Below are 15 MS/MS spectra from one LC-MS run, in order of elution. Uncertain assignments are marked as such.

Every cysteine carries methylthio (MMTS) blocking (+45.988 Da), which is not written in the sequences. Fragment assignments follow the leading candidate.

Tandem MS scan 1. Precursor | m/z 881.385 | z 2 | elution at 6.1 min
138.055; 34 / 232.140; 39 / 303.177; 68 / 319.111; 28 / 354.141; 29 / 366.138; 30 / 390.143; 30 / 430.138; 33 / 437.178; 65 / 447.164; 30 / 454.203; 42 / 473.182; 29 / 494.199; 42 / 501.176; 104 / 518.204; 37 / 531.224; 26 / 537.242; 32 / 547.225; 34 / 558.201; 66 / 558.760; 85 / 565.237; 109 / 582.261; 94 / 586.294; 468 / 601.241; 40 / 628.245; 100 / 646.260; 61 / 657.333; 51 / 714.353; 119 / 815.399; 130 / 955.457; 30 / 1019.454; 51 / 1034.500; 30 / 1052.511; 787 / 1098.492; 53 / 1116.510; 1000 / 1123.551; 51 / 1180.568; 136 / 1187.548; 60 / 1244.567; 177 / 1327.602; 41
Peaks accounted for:
- 232.140: y(2) +GR
- 303.177: y(3) +A
- 586.294: y(6) +PGE
- 657.333: y(7) +A
- 714.353: y(8) +G
- 815.399: y(9) +T
- 1019.454: y(11) +GM[Oxidation]
- 1116.510: y(12) +P
- 558.760: y(12)++
- 1187.548: y(13) +A
- 1244.567: y(14) +G
- 518.204: b(6)
- 646.260: b(8) +GA
- 955.457: y(11)-CH4SO
- 1052.511: y(12)-CH4SO
- 1098.492: y(12)-H2O
- 1123.551: y(13)-CH4SO
- 1180.568: y(14)-CH4SO
- 501.176: b(6)-NH3
- 558.201: b(7)-NH3
- 628.245: b(8)-H2O
- 390.143: internal-SGNM
- 531.224: internal-PGM[Oxidation]TGA
Possible sequences:
1. GASGNMGAPGM[Oxidation]TGAPGEAGR 0.90
2. GASGNMGAP[Oxidation]GMTGAPGEAGR 0.05
Source protein: Collagen alpha-2(I) chain-like (col1a2, A0AAD8LRX8)
Protein positions: 902-921
Residues whose order the peaks leave open: G1-M6, G10-M11, P15-E17, G19-R20

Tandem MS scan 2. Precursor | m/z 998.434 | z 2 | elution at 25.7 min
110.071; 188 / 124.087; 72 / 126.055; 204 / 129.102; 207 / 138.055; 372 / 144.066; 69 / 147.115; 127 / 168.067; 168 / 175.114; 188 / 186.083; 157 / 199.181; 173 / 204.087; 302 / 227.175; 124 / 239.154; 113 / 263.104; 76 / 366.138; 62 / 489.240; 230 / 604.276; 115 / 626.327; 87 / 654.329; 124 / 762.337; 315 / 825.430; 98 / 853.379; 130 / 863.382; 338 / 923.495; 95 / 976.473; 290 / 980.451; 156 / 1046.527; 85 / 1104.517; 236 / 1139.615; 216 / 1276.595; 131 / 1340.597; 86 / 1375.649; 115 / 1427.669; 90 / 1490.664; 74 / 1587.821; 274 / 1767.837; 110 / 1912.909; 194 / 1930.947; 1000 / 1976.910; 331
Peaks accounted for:
- 489.240: y(4)
- 604.276: y(5) +N[Deamidated]
- 762.337: y(7) +GT
- 863.382: y(8) +T
- 976.473: y(9) +L
- 1104.517: y(10) +Q
- 263.104: b(2) +FD
Possible sequences:
1. FDEDDNGVQLTGTN[Deamidated]GQER 0.90
Residues whose order the peaks leave open: F1-D2, E3-V8, G12-T13, G15-R18

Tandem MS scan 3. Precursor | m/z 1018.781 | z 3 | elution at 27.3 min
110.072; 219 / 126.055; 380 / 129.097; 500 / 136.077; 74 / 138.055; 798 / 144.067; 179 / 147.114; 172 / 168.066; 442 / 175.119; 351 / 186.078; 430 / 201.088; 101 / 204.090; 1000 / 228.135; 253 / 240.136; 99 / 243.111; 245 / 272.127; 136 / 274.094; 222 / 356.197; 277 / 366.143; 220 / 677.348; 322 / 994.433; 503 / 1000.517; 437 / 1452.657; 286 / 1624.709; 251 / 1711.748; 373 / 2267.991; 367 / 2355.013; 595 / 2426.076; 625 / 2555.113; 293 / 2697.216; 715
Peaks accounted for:
- 147.114: y(1) +K
- 677.348: y(5)
- 994.433: y(8) +SDD
- 1452.657: y(12)
- 1624.709: y(14) +GD
- 1711.748: y(15) +S
- 2267.991: y(20)
- 2355.013: y(21) +S
- 2426.076: y(22) +A
- 2555.113: y(23) +E
- 2697.216: y(25) +AA
- 228.135: b(2) +IN
- 356.197: b(3) +Q
- 272.127: internal-AAE
Possible sequences:
1. INQAAEASVDENVSGDSEEISDDERMNK selected as M+2 0.85
Source protein: Uncharacterized protein (EOD39_14006, A0A662YM29)
Protein positions: 92-119
Residues whose order the peaks leave open: I1-N2, V9-V13, G15-D16, S17-I20, S21-D23, E24-N27

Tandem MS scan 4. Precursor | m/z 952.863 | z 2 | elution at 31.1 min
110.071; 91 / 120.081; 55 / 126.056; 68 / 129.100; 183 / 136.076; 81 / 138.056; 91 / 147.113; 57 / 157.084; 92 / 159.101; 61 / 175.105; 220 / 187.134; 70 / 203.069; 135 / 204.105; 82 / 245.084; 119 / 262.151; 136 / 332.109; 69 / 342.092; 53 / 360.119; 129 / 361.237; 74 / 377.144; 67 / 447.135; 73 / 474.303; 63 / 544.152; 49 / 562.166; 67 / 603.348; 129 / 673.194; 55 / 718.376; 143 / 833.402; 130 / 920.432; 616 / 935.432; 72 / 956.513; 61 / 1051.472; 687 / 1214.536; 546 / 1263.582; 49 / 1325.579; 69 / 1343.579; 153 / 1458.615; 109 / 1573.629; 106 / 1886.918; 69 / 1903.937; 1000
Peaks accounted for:
- 262.151: y(2) +SR
- 474.303: y(4) +IV
- 603.348: y(5) +E
- 718.376: y(6) +D
- 833.402: y(7) +D
- 920.432: y(8) +S
- 1051.472: y(9) +M
- 1214.536: y(10) +Y
- 1343.579: y(11) +E
- 1458.615: y(12) +D
- 1573.629: y(13) +D
- 203.069: b(2) +SN[Deamidated]
- 332.109: b(3) +E
- 447.135: b(4) +D
- 562.166: b(5) +D
- 1325.579: y(11)-H2O
- 544.152: b(5)-H2O
- 673.194: b(6)-H2O
- 136.076: Imm-Y
Possible sequences:
1. SN[Deamidated]EDDEYMSDDEIVSR 0.98
Source protein: Complement C3-like isoform X1 (C3, A0AAD8CN44)
Protein positions: 744-759
Residues whose order the peaks leave open: S1-N2, I13-V14, S15-R16

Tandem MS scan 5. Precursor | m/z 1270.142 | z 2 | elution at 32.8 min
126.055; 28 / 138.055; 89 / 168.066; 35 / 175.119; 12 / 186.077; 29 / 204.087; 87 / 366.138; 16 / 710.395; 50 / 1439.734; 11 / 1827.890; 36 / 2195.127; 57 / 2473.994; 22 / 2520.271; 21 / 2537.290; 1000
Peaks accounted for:
- 175.119: y(1) +R
- 710.395: y(6)
- 1439.734: y(13)
- 2195.127: y(19)
- 1827.890: b(16)
- 2537.290: p
Possible sequences:
1. VQDRPIYPESGPVYPEPPQNVR selected as M+2 0.60

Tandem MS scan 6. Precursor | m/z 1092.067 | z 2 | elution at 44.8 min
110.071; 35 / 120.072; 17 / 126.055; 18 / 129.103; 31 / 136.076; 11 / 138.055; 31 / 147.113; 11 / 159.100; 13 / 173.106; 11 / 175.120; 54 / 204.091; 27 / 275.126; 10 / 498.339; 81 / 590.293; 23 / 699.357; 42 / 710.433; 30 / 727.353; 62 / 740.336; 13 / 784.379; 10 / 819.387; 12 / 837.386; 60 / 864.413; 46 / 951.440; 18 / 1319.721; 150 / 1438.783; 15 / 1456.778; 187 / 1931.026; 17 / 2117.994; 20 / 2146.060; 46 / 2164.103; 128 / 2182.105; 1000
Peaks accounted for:
- 175.120: y(1) +R
- 498.339: y(4) +PLI
- 1319.721: y(11)
- 1456.778: y(12) +H
- 590.293: b(5)
- 727.353: b(6) +H
- 864.413: b(7) +H
- 951.440: b(8) +S
- 1931.026: y(16)-H2O
- 699.357: a(6)
- 110.071: Imm-H
- 136.076: Imm-Y
Possible sequences:
1. FSQNLHHSTYEELVPLIR 0.90
Peptide ends: one end was not made by the enzyme
Residues whose order the peaks leave open: F1-L5, T9-V14, P15-I17

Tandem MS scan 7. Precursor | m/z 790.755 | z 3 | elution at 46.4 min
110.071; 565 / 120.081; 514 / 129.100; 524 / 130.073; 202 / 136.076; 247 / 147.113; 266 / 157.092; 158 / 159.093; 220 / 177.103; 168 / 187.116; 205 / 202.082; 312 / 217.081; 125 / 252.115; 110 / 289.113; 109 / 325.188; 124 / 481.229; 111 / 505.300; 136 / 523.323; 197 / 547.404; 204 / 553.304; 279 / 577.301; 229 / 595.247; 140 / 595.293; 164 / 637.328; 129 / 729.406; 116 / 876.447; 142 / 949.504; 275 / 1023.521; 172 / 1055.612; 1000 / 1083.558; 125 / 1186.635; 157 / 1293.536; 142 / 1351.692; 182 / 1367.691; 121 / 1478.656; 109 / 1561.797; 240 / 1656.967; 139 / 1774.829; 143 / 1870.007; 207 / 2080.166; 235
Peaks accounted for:
- 147.113: y(1) +K
- 1055.612: y(9)
- 1186.635: y(10) +M
- 1870.007: y(17)
- 2080.166: y(19) +PI
- 202.082: b(2) +SN
- 289.113: b(3) +S
- 1083.558: b(11)
- 595.293: b(6)-H2O
- 325.188: internal-PIN
Possible sequences:
1. SNSPINVAGKDVMPEVNKVLEK selected as M+2 0.75
2. SNSPIN[Deamidated]VAGKDVMPEVNKVLEK selected as M+1 0.15

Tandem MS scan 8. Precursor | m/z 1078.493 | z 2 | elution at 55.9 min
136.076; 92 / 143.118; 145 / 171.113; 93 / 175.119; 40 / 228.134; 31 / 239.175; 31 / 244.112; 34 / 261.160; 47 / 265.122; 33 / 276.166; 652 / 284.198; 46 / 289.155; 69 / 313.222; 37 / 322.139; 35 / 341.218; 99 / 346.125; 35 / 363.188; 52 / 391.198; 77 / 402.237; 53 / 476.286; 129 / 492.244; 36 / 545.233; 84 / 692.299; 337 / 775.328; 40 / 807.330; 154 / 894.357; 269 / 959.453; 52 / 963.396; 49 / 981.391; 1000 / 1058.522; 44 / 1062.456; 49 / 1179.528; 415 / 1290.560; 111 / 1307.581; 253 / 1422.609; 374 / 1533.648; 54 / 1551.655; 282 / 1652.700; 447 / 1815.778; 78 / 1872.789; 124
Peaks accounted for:
- 175.119: y(1) +R
- 276.166: y(2) +T
- 391.198: y(3) +D
- 545.233: y(5) +N[Ammonia-loss]G
- 692.299: y(6) +F
- 807.330: y(7) +D
- 894.357: y(8) +S
- 981.391: y(9) +S
- 1179.528: y(11) +VV
- 1307.581: y(12) +Q
- 1422.609: y(13) +D
- 1551.655: y(14) +E
- 1652.700: y(15) +T
- 1815.778: y(16) +Y
- 1872.789: y(17) +G
- 171.113: b(2) +GI
- 284.198: b(3) +L
- 341.218: b(4) +G
- 1062.456: y(10)-H2O
- 1290.560: y(12)-NH3
- 1533.648: y(14)-H2O
- 959.453: b(9)-H2O
- 1058.522: b(10)-H2O
- 143.118: a(2)
- 313.222: a(4)
- 228.134: internal-QV
- 322.139: internal-GYT
- 346.125: internal-TED
- 136.076: Imm-Y
Possible sequences:
1. GILGYTEDQVVSSDFN[Ammonia-loss]GDTR 0.70

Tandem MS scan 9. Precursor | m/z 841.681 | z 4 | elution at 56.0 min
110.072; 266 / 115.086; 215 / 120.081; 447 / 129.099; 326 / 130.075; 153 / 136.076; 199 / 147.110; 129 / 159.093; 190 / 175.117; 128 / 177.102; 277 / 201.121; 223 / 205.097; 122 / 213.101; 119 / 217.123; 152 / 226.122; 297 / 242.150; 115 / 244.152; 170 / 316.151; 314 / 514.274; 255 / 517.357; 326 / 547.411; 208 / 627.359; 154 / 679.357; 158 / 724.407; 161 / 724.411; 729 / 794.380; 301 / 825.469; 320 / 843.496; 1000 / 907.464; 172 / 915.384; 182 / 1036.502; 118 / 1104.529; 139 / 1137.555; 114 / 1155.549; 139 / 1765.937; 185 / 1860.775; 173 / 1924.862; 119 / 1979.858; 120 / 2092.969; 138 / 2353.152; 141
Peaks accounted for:
- 175.117: y(1) +R
- 514.274: y(5)
- 627.359: y(6) +I
- 724.411: y(7) +P
- 825.469: y(8) +T
- 794.380: y(21)+++
- 201.121: b(2) +SL
- 316.151: b(3) +D
- 1765.937: b(15)
- 2353.152: b(20)
- 110.072: Imm-H
- 120.081: Imm-F
Possible sequences:
1. SLDLPDKTLQFVRDHPLM[Oxidation]DDSVTPIGGQPR 0.35

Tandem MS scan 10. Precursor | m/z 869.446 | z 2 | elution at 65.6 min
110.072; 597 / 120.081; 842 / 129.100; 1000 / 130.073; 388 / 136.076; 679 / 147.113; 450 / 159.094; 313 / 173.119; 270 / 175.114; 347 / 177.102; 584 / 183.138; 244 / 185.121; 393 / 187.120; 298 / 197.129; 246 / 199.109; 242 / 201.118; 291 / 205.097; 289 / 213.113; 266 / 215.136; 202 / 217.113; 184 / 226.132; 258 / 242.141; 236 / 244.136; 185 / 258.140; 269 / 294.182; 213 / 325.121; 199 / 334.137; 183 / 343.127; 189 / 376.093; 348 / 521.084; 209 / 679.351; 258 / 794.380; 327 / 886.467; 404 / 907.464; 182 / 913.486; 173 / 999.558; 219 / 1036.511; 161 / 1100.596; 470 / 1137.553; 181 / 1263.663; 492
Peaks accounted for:
- 147.113: y(1) +K
- 294.182: y(2) +F
- 886.467: y(7)
- 999.558: y(8) +I
- 1100.596: y(9) +T
- 1263.663: y(10) +Y
- 343.127: b(4)-H2O
- 120.081: Imm-F
- 136.076: Imm-Y
Possible sequences:
1. ESSGLYTITNTLYFK selected as M+1 0.90
Source protein: Basal cell adhesion molecule-like isoform X2 (BCAM, A0AAD8CI50)
Protein positions: 202-216
Residues whose order the peaks leave open: E1-L5, T9-Y13

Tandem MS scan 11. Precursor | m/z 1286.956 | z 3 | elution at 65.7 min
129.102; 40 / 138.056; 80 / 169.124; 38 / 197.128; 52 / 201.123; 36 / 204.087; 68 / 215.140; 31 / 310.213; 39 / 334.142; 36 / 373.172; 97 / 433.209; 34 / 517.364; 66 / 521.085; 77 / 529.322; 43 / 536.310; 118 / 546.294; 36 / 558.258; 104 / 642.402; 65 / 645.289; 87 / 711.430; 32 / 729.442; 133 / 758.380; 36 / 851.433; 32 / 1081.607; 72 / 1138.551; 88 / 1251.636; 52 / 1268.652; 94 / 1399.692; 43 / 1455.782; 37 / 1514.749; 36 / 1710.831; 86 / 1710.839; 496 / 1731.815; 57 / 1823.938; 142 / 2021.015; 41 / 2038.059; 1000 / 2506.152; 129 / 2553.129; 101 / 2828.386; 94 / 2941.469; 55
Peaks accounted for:
- 1081.607: y(10)
- 2828.386: y(28)
- 2941.469: y(29) +I
- 201.123: b(2) +TV
- 373.172: b(4) +GD
- 129.102: y(1)-H2O
- 1710.831: b(18)-H2O
Possible sequences:
1. TVGDIDDSLIGGNASAELQEEGTDTSTVSGVDIVLNHK selected as M+2 0.55

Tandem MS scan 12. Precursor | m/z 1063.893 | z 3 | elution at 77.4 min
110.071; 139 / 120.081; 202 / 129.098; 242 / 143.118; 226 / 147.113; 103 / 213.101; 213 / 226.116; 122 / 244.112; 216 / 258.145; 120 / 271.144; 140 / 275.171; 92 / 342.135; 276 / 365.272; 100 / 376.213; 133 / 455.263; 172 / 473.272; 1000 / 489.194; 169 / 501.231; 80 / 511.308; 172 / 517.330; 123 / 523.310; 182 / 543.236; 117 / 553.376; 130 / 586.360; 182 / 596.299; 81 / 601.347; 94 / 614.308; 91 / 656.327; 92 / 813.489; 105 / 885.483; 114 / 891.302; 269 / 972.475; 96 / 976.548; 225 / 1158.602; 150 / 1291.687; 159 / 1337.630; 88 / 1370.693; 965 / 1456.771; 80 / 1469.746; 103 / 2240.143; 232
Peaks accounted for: no assignments
Possible sequences: unassigned

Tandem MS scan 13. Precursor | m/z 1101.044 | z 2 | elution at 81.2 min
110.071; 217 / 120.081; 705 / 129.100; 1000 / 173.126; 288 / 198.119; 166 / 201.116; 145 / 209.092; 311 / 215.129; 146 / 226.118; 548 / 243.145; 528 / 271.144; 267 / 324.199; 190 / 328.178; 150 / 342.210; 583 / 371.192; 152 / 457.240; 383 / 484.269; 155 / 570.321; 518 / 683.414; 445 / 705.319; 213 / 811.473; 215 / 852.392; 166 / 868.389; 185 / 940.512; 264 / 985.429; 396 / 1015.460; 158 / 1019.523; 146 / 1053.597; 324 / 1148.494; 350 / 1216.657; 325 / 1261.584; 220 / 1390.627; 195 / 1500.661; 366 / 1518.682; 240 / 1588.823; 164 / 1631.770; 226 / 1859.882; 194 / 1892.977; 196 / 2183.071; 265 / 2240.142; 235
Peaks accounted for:
- 985.429: y(8)
- 1148.494: y(9) +Y
- 1261.584: y(10) +L
- 1390.627: y(11) +E
- 1518.682: y(12) +Q
- 1631.770: y(13) +I
- 1859.882: y(15) +DL
- 243.145: b(2) +NK
- 342.210: b(3) +V
- 457.240: b(4) +D
- 570.321: b(5) +L
- 683.414: b(6) +I
- 811.473: b(7) +Q
- 940.512: b(8) +E
- 1053.597: b(9) +L
- 1216.657: b(10) +Y
- 1588.823: b(13) +KED
- 1500.661: y(12)-H2O
- 226.118: b(2)-NH3
- 324.199: b(3)-H2O
- 371.192: internal-IQE
- 120.081: Imm-F
Possible sequences:
1. NKVDLIQELYKEDQGFFN[Deamidated] 0.90
2. NKVDLIQELYKEDQ[Deamidated]GFFN 0.05
Source protein: Fetuin-B-like (FETUB, A0AAD8DF72)
Protein positions: 387-404
Residues whose order the peaks leave open: N1-K2, K11-D13, Q14-N18

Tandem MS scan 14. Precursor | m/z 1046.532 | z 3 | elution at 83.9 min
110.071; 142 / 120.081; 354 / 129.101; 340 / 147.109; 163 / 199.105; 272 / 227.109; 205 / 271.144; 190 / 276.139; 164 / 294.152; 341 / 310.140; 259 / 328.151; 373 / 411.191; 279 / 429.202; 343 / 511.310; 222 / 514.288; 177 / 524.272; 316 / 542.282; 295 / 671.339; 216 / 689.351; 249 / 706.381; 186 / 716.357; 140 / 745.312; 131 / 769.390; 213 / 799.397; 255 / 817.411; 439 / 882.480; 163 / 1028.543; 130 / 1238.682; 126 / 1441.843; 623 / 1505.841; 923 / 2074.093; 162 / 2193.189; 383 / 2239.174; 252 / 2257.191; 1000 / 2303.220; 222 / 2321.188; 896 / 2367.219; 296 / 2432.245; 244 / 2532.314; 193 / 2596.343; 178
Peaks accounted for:
- 294.152: y(2) +M[Oxidation]K
- 769.390: y(6)
- 882.480: y(7) +L
- 1238.682: y(10) +DKL
- 1505.841: y(13) +PGI
- 2321.188: y(21)
- 328.151: b(3) +TPE
- 429.202: b(4) +T
- 542.282: b(5) +L
- 689.351: b(6) +F
- 817.411: b(7) +Q
- 129.101: y(1)-H2O
- 276.139: y(2)-H2O
- 1441.843: y(13)-CH4SO
- 2257.191: y(21)-CH4SO
- 2532.314: y(23)-CH4SO
- 310.140: b(3)-H2O
- 411.191: b(4)-H2O
- 524.272: b(5)-H2O
- 671.339: b(6)-H2O
- 799.397: b(7)-H2O
- 514.288: a(5)
- 716.357: internal-PETLFQ
- 120.081: Imm-F
Possible sequences:
1. TPETLFQPSNIGM[Oxidation]EAPGIDKLLFNTIM[Oxidation]K 0.30

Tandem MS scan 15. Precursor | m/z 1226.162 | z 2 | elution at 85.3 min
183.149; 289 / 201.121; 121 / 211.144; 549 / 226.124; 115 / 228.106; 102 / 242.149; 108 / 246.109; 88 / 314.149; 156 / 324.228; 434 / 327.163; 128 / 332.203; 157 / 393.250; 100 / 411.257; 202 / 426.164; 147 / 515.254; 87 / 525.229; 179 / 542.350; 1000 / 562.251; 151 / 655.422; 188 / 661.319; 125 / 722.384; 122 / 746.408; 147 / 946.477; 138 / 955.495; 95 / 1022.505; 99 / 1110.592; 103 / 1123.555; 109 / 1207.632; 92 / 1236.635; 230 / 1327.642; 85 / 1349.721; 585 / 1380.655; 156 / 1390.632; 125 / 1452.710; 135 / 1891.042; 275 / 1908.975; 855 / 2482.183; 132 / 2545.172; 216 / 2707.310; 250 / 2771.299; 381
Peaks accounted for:
- 542.350: y(5)
- 1891.042: y(18)
- 246.109: b(3) +SGT
- 955.495: b(19)++
- 201.121: y(2)-H2O
- 327.163: b(4)-H2O
- 946.477: b(19)-H2O++
- 324.228: internal-LLP
- 411.257: internal-PLLS
Possible sequences:
1. SGTVSEPAAFQIGHAETLLPLLSL 0.35

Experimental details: Organism(s): Acipenser baerii. Sample conditions: material: seminal plasma; treatment: LH-RH injection. Protease for the digest: trypsin. MS/MS acquired on Orbitrap Exploris 480.